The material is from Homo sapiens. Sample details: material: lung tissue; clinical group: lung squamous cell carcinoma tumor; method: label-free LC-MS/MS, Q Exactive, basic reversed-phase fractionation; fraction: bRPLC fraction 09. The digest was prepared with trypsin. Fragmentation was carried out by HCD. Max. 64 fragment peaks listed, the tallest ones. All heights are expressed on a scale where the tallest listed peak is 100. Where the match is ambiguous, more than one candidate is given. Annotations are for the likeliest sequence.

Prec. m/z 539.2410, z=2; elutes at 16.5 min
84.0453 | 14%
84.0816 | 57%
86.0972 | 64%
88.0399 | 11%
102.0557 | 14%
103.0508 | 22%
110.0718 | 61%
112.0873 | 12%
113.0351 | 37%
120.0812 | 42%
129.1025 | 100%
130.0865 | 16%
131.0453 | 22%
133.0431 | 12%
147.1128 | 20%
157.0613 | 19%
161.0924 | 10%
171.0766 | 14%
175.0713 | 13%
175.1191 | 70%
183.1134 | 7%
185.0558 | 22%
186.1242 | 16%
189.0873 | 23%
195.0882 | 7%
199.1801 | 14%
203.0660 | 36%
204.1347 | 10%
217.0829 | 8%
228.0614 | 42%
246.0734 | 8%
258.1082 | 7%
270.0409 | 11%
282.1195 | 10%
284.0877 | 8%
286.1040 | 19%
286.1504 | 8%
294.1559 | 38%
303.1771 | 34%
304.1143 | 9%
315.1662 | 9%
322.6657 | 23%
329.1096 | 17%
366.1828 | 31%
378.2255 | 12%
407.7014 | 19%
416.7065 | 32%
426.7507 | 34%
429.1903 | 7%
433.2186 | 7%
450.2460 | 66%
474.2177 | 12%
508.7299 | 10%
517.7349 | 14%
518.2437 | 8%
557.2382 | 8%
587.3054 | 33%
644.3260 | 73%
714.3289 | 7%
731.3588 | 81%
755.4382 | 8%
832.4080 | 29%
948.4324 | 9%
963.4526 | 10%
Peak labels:
- y1 +R, 175.12
- y2 +Q, 303.18
- y3 +F, 450.25
- y4 +H, 587.31
- y4^2+, 294.16
- y5 +G, 644.33
- y5^2+, 322.67
- y6 +S, 731.36
- y6^2+, 366.18
- y7 +T, 832.41
- y7^2+, 416.71
- y8^2+ +D, 474.22
- b1 +(carb)-S, 131.05
- b2 +D, 246.07
- y2-NH3, 286.15
- y3-NH3, 433.22
- y6-NH3, 714.33
- y7-H2O^2+, 407.70
- b2-H2O, 228.06
- b3-H2O, 329.11
- a1, 103.05
- int. TS-CO, 161.09
- int. TS-H2O, 171.08
- int. TS, 189.09
- int. GH, 195.09
- int. DT, 217.08
- int. SGH, 282.12
- int. DTS-H2O, 286.10
- int. DTS, 304.11
- int. SGHF, 429.19
- imm(Q-NH3), 84.05
- imm(D), 88.04
- imm(H), 110.07
- imm(R-NH3), 112.09
- imm(F), 120.08
Possible identities: {"(carb)-SDTSGHFQR": "99%"}
Modifications: carbamylation on the N-terminus
Chemical formula: C43H64N16O17
Monoisotopic mass: 1076.4635 Da
Precursor error: +3.6 ppm
Cleavages seen: 8 of 8
Neutral mass: 1076.467 Da
Order not shown by the fragments: none